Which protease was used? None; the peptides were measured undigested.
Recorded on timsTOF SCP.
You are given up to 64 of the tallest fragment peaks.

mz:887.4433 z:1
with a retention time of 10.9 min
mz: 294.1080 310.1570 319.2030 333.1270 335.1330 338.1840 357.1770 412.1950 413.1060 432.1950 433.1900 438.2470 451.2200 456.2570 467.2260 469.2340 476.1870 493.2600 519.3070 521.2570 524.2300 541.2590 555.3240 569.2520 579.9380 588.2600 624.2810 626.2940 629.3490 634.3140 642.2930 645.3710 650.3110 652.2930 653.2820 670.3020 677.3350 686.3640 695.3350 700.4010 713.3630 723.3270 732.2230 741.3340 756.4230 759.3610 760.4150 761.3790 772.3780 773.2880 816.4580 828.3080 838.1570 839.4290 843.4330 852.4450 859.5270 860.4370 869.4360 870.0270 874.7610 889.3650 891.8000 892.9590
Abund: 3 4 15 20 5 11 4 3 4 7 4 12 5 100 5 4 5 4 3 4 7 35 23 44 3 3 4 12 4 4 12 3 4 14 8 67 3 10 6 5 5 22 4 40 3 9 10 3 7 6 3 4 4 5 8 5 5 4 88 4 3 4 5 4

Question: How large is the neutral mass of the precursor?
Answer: 886.436 Da, the result of (m/z minus 1.00728) times 1.

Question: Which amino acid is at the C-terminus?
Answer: Lysine, symbol K.

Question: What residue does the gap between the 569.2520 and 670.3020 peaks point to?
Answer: gap=101.0500; residue=threonine (T); residue mass=101.0477

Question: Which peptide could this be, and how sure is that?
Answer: SNMVHTAK
Assignment confidence: near certain

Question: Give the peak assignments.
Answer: 310.1570 (int(HTA)) | 319.2030 (y3) | 333.1270 (b3) | 338.1840 (int(VHT)) | 432.1950 (b4) | 438.2470 (y4-H2O) | 456.2570 (y4) | 541.2590 (a5) | 555.3240 (y5) | 569.2520 (b5) | 652.2930 (b6-H2O) | 653.2820 (b6-NH3) | 670.3020 (b6) | 686.3640 (y6) | 723.3270 (b7-H2O) | 741.3340 (b7) | 869.4360 (prec-H2O)

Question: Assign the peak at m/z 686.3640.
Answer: m/z 686.3640 represents y6, namely the last 6 residues (MVHTAK), charge 1+.